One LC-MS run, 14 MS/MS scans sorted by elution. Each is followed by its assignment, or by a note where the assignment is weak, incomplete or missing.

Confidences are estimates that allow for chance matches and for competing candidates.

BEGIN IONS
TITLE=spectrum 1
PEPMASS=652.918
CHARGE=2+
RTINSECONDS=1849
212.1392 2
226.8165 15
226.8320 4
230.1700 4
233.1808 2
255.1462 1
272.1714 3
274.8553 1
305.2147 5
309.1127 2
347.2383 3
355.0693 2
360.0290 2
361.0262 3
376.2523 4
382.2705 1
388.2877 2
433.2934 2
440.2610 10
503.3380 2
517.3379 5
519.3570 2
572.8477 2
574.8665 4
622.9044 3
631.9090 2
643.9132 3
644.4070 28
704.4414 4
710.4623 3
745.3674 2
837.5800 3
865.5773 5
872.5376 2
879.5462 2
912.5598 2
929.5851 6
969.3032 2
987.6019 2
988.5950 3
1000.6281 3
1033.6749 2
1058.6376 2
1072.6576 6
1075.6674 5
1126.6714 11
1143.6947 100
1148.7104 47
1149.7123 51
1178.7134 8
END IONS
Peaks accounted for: 272.1714 = y2, 440.2610 = y4, 929.5851 = y6, 376.2523 = b1, 865.5773 = b3, 1033.6749 = b5, 517.3379 = b5(2+), 255.1462 = y2-17, 912.5598 = y6-17, 837.5800 = a3, 643.9132 = precursor-18(2+), 644.4070 = precursor-17(2+), 305.2147 = intact tag
Assignment: (tmtpro)-AGK(tmtpro)PAPR
Posterior probability: 0.70
Runners-up: something unlisted - 0.30

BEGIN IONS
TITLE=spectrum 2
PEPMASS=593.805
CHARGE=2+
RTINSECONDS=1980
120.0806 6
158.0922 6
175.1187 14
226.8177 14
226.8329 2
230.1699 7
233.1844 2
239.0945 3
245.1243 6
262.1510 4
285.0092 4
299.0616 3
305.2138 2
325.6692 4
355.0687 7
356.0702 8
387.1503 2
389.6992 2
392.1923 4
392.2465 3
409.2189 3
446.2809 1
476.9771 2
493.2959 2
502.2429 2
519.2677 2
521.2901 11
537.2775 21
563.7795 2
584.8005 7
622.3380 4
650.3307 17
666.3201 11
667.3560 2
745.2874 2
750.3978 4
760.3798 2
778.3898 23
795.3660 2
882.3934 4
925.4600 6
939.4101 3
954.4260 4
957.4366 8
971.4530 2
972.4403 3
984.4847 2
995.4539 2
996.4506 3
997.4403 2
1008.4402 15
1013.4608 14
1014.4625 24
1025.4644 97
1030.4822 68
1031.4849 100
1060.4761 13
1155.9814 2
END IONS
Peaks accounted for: 175.1187 = y1, 262.1510 = y2, 409.2189 = y3, 537.2775 = y4, 666.3201 = y5, 795.3660 = y6, 392.2465 = b1, 521.2901 = b2, 650.3307 = b3, 778.3898 = b4, 925.4600 = b5, 158.0922 = y1-17, 245.1243 = y2-17, 392.1923 = y3-17, 519.2677 = y4-18, 760.3798 = b4-18, 493.2959 = a2, 622.3380 = a3, 750.3978 = a4, 584.8005 = precursor-18(2+), 387.1503 = int. EEQ, 120.0806 = Imm-F, 305.2138 = intact tag
Assignment: (tmtpro)-SEEQFSR
Posterior probability: 0.99
Runners-up: none in contention
Mods: a TMTpro tag on the N-terminus
Taxon: Bdellovibrio bacteriovorus
Order taken from the database: none

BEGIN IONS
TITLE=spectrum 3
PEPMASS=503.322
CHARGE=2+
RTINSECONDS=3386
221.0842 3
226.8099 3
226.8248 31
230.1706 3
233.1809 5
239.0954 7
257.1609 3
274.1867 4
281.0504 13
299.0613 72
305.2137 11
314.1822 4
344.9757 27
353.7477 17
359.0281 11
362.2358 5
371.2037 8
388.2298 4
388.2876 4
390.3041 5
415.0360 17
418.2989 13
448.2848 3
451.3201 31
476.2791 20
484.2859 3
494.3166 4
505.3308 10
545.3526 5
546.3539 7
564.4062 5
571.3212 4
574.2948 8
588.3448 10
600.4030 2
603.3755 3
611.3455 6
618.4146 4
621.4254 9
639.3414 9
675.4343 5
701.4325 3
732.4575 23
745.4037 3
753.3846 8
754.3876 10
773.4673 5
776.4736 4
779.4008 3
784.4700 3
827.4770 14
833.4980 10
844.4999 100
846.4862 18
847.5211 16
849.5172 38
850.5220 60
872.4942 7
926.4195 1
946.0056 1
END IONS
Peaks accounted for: 274.1867 = y2, 388.2298 = y4, 588.3448 = y6, 418.2989 = b1, 505.3308 = b2, 618.4146 = b3, 675.4343 = b4, 732.4575 = b5, 257.1609 = y2-17, 314.1822 = y3-17, 371.2037 = y4-17, 484.2859 = y5-17, 571.3212 = y6-17, 600.4030 = b3-18, 390.3041 = a1, 494.3166 = precursor-18(2+), 305.2137 = intact tag
Assignment: (tmtpro)-ISLGGVR
Posterior probability: 0.90
Runners-up: none in contention
Mods: a TMTpro tag on the N-terminus
Taxon: Bdellovibrio bacteriovorus
Order taken from the database: V6-R7

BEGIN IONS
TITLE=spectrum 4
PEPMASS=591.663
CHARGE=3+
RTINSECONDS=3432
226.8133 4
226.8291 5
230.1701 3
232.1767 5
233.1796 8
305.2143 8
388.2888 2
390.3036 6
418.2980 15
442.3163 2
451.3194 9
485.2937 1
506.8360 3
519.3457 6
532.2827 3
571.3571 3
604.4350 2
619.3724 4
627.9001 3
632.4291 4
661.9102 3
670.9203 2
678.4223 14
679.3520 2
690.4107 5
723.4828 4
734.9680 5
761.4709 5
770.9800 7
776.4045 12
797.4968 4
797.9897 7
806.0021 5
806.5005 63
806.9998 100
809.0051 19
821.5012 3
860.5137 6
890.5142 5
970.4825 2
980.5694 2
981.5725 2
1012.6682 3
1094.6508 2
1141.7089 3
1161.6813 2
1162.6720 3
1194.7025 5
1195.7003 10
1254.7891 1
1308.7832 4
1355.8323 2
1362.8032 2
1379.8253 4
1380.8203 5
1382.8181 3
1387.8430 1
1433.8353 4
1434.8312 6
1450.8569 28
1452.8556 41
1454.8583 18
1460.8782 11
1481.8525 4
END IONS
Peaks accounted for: 532.2827 = y6, 679.3520 = y7, 776.4045 = y8, 970.4825 = y10, 619.3724 = b4, 690.4107 = b5, 860.5137 = b7, 305.2143 = intact tag
Assignment: (tmtpro)-GGSLALGHPFAATGGR
Posterior probability: 0.90
Runners-up: none in contention
Mods: a TMTpro tag on the N-terminus
Taxon: Bdellovibrio bacteriovorus
Order taken from the database: G1-L4, A11-R16
Apparently also in the isolation window: (tmtpro)-ITLEEK(tmtpro)K(tmtpro) [z=3] - 451.3194 = y1, 519.3457 = b2, 632.4291 = b3, 761.4709 = b4, 890.5142 = b5, 1012.6682 = y3, 1141.7089 = y4, 1254.7891 = y5, 1355.8323 = y6

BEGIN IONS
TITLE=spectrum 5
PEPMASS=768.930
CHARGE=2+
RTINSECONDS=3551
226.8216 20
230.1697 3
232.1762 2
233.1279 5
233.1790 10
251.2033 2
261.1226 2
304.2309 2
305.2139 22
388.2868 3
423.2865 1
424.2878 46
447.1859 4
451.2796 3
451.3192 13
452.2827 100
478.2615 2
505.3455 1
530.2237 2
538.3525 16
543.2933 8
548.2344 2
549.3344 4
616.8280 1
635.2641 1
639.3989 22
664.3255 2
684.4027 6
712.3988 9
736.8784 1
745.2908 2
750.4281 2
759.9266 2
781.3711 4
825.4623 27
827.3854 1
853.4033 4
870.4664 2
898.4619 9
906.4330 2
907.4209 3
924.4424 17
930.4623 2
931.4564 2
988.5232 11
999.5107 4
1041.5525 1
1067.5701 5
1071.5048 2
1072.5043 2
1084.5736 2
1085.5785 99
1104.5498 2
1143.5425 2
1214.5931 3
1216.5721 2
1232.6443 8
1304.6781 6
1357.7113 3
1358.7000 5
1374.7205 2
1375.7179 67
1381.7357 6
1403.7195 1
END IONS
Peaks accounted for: 451.3192 = y1, 538.3525 = y2, 639.3989 = y3, 825.4623 = y5, 988.5232 = y6, 1085.5785 = y7, 543.2933 = y7(2+), 452.2827 = b1, 549.3344 = b2, 712.3988 = b3, 898.4619 = b5, 999.5107 = b6, 750.4281 = y4-18, 1067.5701 = y7-18, 424.2878 = a1, 684.4027 = a3, 870.4664 = a5, 759.9266 = precursor-18(2+), 233.1279 = int. PY-28, 261.1226 = int. PY, 447.1859 = int. PYGE, 548.2344 = int. PYGET, 635.2641 = int. PYGETS, 305.2139 = intact tag
Assignment: (tmtpro)-FPYGETSK(tmtpro)
Posterior probability: 0.99
Runners-up: none in contention
Mods: a TMTpro tag on the N-terminus and a TMTpro tag on K8
Taxon: Bdellovibrio bacteriovorus
Order taken from the database: G4-E5

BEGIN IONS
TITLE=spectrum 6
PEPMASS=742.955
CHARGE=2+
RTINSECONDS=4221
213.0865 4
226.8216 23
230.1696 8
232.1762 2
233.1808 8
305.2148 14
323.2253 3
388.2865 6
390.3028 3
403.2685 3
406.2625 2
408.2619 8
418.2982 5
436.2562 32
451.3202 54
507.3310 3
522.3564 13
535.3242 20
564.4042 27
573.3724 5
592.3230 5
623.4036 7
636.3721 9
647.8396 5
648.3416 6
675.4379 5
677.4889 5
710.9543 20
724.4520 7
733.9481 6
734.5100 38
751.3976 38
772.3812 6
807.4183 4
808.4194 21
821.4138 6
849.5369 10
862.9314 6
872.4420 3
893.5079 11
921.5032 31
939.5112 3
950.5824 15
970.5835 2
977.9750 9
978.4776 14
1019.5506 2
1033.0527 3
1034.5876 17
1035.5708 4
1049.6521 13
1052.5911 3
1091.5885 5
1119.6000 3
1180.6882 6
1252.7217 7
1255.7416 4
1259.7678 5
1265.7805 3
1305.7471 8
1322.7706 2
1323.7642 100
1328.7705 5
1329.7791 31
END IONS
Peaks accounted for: 451.3202 = y1, 564.4042 = y2, 677.4889 = y3, 734.5100 = y4, 849.5369 = y5, 1049.6521 = y7, 436.2562 = b1, 636.3721 = b3, 751.3976 = b4, 808.4194 = b5, 921.5032 = b6, 1034.5876 = b7, 408.2619 = a1, 893.5079 = a6, 733.9481 = precursor-18(2+), 305.2148 = intact tag
Assignment: (tmtpro)-MISDGILK(tmtpro)
Posterior probability: 0.99
Runners-up: none in contention
Mods: a TMTpro tag on the N-terminus and a TMTpro tag on K8
Taxon: Bdellovibrio bacteriovorus
Order taken from the database: I2-S3

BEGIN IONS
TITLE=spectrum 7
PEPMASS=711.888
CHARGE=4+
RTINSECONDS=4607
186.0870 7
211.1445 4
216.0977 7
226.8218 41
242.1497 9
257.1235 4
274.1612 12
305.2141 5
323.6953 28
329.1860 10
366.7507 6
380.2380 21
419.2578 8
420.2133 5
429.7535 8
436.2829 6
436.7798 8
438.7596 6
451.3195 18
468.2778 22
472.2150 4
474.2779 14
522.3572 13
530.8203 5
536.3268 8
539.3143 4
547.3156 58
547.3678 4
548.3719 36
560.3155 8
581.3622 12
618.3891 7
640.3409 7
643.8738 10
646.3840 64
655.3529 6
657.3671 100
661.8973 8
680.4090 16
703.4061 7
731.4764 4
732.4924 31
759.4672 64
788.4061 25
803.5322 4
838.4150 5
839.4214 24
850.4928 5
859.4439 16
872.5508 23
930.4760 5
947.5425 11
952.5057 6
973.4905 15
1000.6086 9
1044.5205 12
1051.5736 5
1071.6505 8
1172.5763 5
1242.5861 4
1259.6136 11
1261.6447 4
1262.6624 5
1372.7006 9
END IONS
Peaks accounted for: 560.3155 = y5, 657.3671 = y6, 329.1860 = y6(2+), 788.4061 = y7, 859.4439 = y8, 973.4905 = y9, 1044.5205 = y10, 1172.5763 = y11, 1259.6136 = y12, 1372.7006 = y13, 419.2578 = b1, 547.3156 = b2, 646.3840 = b3, 759.4672 = b4, 872.5508 = b5, 1000.6086 = b6, 1071.6505 = b7, 640.3409 = y6-17, 1242.5861 = y12-17, 618.3891 = a3, 731.4764 = a4, 186.0870 = int. AN, 216.0977 = int. NT, 242.1497 = int. LQ, 257.1235 = int. ANA, 305.2141 = intact tag
Assignment: (tmtpro)-NQVLLQANTSVLSQANAMPNSALR
Posterior probability: 0.99
Runners-up: none in contention
Mods: a TMTpro tag on the N-terminus
Order taken from the database: N8-V11, N20-R24

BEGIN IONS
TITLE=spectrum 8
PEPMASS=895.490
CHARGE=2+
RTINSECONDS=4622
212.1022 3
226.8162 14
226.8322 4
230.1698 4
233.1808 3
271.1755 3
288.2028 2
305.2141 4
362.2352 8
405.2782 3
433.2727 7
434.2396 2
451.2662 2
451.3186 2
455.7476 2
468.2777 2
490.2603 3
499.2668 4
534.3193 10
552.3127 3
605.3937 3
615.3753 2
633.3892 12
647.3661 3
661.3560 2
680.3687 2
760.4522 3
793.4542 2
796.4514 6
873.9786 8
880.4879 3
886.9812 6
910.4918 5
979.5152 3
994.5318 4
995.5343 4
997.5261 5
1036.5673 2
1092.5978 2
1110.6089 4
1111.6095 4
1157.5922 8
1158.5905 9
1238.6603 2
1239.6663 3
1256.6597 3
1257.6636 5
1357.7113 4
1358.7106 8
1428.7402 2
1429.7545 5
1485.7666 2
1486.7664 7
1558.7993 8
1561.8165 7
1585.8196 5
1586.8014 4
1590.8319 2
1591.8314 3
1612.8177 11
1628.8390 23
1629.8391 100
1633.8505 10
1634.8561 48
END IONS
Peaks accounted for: 288.2028 = y2, 451.2662 = y3, 552.3127 = y4, 680.3687 = y5, 793.4542 = y6, 880.4879 = y7, 994.5318 = y8, 1157.5922 = y9, 1256.6597 = y10, 1357.7113 = y11, 1428.7402 = y12, 362.2352 = b1, 433.2727 = b2, 534.3193 = b3, 633.3892 = b4, 796.4514 = b5, 910.4918 = b6, 997.5261 = b7, 1110.6089 = b8, 1238.6603 = b9, 271.1755 = y2-17, 434.2396 = y3-17, 615.3753 = b4-18, 979.5152 = b7-18, 1092.5978 = b8-18, 405.2782 = a2, 605.3937 = a4, 886.9812 = precursor-17(2+), 305.2141 = intact tag, 995.5343 = y8 M+1, 1111.6095 = b8 M+1, 1158.5905 = y9 M+1, 1239.6663 = b9 M+1, 1257.6636 = y10 M+1
Assignment: (tmtpro)-GATVYNSLQTYLR
Posterior probability: 0.99
Runners-up: none in contention
Mods: a TMTpro tag on the N-terminus
Taxon: Bdellovibrio bacteriovorus
Order taken from the database: L12-R13

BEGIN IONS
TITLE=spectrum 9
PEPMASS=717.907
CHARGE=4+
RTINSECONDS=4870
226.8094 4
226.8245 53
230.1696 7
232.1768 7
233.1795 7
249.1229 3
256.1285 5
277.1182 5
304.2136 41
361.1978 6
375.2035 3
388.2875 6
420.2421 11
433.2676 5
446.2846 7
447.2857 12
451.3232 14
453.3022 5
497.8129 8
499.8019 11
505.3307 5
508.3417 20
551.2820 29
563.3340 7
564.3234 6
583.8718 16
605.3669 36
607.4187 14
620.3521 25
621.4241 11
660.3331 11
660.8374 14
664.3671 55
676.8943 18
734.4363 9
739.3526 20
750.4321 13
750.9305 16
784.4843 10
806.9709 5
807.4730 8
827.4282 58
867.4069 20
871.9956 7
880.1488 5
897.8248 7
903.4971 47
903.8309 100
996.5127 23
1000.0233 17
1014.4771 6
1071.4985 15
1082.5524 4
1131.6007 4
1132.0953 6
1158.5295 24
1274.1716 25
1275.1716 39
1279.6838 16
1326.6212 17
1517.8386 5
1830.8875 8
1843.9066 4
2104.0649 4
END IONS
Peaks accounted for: 607.4187 = y2, 304.2136 = y2(2+), 499.8019 = y5(2+), 564.3234 = y6(2+), 433.2676 = b1, 497.8129 = b3(2+), 563.3340 = b4(2+), 620.3521 = b5(2+), 676.8943 = b6(2+), 750.4321 = b7(2+), 806.9709 = b8(2+), 1131.6007 = b13(2+), 750.9305 = b7(2+) M+1, 807.4730 = b8(2+) M+1, 1132.0953 = b13(2+) M+1
Assignment: (tmtpro)-QK(tmtpro)EMNIFLEEYIDK(tmtpro)R
Posterior probability: 0.99
Runners-up: none in contention
Mods: a TMTpro tag on the N-terminus, a TMTpro tag on K2 and a TMTpro tag on K14
Taxon: Bdellovibrio bacteriovorus
Order taken from the database: K2-E3, Y11-D13, K14-R15
Apparently also in the isolation window: (tmtpro)-DMLYPASGFQSYQWR [z=3] - 361.1978 = y2, 551.2820 = b2, 664.3671 = b3, 739.3526 = y5, 827.4282 = b4, 867.4069 = y6, 1014.4771 = y7, 1071.4985 = y8, 1082.5524 = b7, 1158.5295 = y9, 1326.6212 = y11

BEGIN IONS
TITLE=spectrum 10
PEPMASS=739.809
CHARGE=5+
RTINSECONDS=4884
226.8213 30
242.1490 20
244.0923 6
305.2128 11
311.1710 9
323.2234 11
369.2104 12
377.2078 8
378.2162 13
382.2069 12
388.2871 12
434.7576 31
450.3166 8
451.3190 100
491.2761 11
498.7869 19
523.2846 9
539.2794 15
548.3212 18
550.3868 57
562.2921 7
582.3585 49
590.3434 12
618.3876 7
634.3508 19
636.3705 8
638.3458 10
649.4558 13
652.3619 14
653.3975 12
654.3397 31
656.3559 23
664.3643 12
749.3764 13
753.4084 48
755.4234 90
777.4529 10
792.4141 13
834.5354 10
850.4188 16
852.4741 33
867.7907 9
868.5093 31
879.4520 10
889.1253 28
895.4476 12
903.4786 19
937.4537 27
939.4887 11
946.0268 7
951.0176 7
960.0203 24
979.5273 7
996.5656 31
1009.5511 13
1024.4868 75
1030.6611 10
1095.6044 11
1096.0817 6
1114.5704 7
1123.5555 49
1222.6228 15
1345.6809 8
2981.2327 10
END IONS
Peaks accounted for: 451.3190 = y1, 550.3868 = y2, 649.4558 = y3, 834.5354 = y5, 1030.6611 = y7, 539.2794 = b2, 652.3619 = b3, 895.4476 = b5, 1123.5555 = b7, 1024.4868 = b15(2+), 889.1253 = b18(3+), 634.3508 = b3-18, 311.1710 = int. PVN, 382.2069 = int. PVNA, 618.3876 = int. NAK(tmtpro), 305.2128 = intact tag
Assignment: (tmtpro)-M(ox)SLQDVETMMPHDLVNAK(tmtpro)PVNAVVK(tmtpro)
Posterior probability: 0.90
Runners-up: none in contention
Mods: a TMTpro tag on the N-terminus, oxidation on M1, a TMTpro tag on K18 and a TMTpro tag on K25
Taxon: Bdellovibrio bacteriovorus
Order taken from the database: M1-S2, Q4-D5, V6-E7, T8-V15, N16-K18, P19-V20, N21-A22
Apparently also in the isolation window: (tmtpro)-YSTVLQVVSSTDTSVTAR [z=3] - 656.3559 = b3, 749.3764 = y7, 755.4234 = b4, 850.4188 = y8, 868.5093 = b5, 937.4537 = y9, 996.5656 = b6, 1222.6228 = y12

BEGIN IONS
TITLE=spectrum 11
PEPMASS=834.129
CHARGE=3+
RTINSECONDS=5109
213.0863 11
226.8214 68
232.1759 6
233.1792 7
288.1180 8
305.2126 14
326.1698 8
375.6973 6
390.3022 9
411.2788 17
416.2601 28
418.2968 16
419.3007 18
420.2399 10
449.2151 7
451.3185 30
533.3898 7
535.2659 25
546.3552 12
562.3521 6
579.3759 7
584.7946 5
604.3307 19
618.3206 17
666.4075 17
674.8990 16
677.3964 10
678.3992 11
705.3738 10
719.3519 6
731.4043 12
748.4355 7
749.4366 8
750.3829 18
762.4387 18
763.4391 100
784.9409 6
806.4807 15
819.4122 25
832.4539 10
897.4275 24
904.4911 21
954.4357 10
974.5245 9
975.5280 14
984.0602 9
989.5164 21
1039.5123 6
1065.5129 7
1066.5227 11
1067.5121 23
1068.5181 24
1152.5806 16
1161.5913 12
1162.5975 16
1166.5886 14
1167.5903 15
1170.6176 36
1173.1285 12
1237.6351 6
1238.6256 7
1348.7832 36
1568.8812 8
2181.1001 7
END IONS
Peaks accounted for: 411.2788 = y4(2+), 1348.7832 = y9, 674.8990 = y9(2+), 1568.8812 = y11, 784.9409 = y11(2+), 420.2399 = b1, 535.2659 = b2, 705.3738 = b4, 819.4122 = b5, 989.5164 = b7, 1152.5806 = b8, 305.2126 = intact tag
Assignment: (tmtpro)-DDLGNLGYPLMADLTK(tmtpro)R
Posterior probability: 0.99
Runners-up: none in contention
Mods: a TMTpro tag on the N-terminus and a TMTpro tag on K16
Taxon: Bdellovibrio bacteriovorus
Order taken from the database: L3-G4, P9-D13, L14-R17

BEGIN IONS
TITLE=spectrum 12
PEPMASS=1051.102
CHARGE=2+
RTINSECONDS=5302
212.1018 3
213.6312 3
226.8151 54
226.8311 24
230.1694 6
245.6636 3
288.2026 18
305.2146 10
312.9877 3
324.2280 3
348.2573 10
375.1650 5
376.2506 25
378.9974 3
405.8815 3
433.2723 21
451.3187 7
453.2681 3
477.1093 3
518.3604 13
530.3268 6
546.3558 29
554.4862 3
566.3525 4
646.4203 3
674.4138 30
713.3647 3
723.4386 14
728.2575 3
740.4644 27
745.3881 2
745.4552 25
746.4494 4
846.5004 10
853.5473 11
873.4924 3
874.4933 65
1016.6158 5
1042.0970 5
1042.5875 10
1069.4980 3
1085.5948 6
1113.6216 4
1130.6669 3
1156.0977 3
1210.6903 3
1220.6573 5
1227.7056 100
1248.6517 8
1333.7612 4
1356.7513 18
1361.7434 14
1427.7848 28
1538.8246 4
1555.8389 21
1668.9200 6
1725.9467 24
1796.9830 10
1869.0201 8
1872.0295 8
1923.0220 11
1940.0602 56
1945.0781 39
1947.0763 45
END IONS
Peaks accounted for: 288.2026 = y2, 530.3268 = y4, 740.4644 = y6, 853.5473 = y7, 1016.6158 = y8, 1227.7056 = y10, 1356.7513 = y11, 1427.7848 = y12, 1555.8389 = y13, 1668.9200 = y14, 1725.9467 = y15, 376.2506 = b1, 433.2723 = b2, 546.3558 = b3, 674.4138 = b4, 745.4552 = b5, 874.4933 = b6, 1085.5948 = b8, 1248.6517 = b9, 1361.7434 = b10, 723.4386 = y6-17, 1113.6216 = y9-17, 1210.6903 = y10-17, 1538.8246 = y13-17, 1796.9830 = b14-17, 348.2573 = a1, 518.3604 = a3, 646.4203 = a4, 846.5004 = a6, 1220.6573 = a9, 1042.0970 = precursor-18(2+), 1042.5875 = precursor-17(2+), 212.1018 = int. PN, 324.2280 = int. LPL, 375.1650 = int. PNY, 453.2681 = int. PLLE, 566.3525 = int. PLLEL, 305.2146 = intact tag
Assignment: (tmtpro)-AGLQAEPNYLPLLELR
Posterior probability: 0.99
Runners-up: none in contention
Mods: a TMTpro tag on the N-terminus
Taxon: Bdellovibrio bacteriovorus
Order taken from the database: P7-N8, P11-L12, L13-E14, L15-R16

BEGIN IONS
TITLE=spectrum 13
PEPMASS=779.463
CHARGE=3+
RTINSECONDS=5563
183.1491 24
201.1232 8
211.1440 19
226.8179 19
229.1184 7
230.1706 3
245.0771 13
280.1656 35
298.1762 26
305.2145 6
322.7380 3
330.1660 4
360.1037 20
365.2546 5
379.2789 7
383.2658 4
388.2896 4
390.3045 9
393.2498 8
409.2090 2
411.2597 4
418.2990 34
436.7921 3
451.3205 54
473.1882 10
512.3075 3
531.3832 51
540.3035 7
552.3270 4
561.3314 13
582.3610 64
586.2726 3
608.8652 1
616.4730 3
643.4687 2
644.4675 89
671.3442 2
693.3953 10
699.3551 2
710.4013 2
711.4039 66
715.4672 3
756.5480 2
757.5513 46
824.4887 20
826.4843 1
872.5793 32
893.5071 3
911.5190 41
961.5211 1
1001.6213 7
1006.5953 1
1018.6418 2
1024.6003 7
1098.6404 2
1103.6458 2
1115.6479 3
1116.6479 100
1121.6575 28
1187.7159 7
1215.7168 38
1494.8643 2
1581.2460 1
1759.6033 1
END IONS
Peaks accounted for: 451.3205 = y1, 582.3610 = y2, 711.4039 = y3, 824.4887 = y4, 911.5190 = y5, 1024.6003 = y6, 1121.6575 = y7, 561.3314 = y7(2+), 418.2990 = b1, 531.3832 = b2, 644.4675 = b3, 757.5513 = b4, 872.5793 = b5, 1001.6213 = b6, 1116.6479 = b7, 1215.7168 = b8, 693.3953 = y3-18, 893.5071 = y5-18, 1006.5953 = y6-18, 1103.6458 = y7-18, 552.3270 = y7-18(2+), 1098.6404 = b7-18, 1494.8643 = b11-18, 390.3045 = a1, 616.4730 = a3, 1187.7159 = a8, 183.1491 = int. PL-28, 201.1232 = int. LS, 211.1440 = int. PL, 229.1184 = int. LD, 245.0771 = int. DE, 280.1656 = int. PLS-18, 298.1762 = int. PLS, 330.1660 = int. SIE, 360.1037 = int. DED, 411.2597 = int. PLSI, 473.1882 = int. LDED, 540.3035 = int. PLSIE, 671.3442 = int. PLSIEM, 305.2145 = intact tag
Assignment: (tmtpro)-ILLLDEDVPLSIEMK(tmtpro)
Posterior probability: 0.99
Runners-up: none in contention
Mods: a TMTpro tag on the N-terminus and a TMTpro tag on K15
Taxon: Bdellovibrio bacteriovorus
Order taken from the database: none

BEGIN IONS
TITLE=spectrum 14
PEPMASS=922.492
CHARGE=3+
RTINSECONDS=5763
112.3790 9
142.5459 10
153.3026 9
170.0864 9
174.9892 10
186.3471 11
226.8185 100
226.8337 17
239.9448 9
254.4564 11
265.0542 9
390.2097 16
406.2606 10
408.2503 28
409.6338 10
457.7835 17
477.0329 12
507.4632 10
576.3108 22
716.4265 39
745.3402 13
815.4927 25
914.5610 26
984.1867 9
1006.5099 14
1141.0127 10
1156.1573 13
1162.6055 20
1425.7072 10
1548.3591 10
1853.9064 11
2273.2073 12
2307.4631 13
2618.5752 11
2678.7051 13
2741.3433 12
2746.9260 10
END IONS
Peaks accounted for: 390.2097 = y4, 576.3108 = y6, 1006.5099 = y10, 1162.6055 = y12, 406.2606 = b1, 716.4265 = b4, 815.4927 = b5, 914.5610 = b6
Assignment: (tmtpro)-TPVNVVAQDIFDGVTESISVSGAR
Posterior probability: 0.90
Runners-up: none in contention
Mods: a TMTpro tag on the N-terminus
Taxon: Bdellovibrio bacteriovorus
Order taken from the database: P2-N4, A7-D12, G13-V14, T15-I18, S19-V20, S21-R24

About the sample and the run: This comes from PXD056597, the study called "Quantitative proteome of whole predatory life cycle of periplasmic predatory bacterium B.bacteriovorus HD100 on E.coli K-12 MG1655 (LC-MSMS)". The sample comes from Bdellovibrio bacteriovorus HD100. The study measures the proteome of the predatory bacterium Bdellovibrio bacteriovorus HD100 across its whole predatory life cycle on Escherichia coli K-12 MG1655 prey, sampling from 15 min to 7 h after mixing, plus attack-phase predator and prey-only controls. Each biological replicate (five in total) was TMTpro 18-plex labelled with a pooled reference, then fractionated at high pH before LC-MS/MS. Sample details: strain: HD100 and K-12 MG1655; material: cell pellet; genotype: wild type; medium: Ca/HEPES buffer. Enzyme: trypsin. Instrument | Orbitrap Fusion Lumos.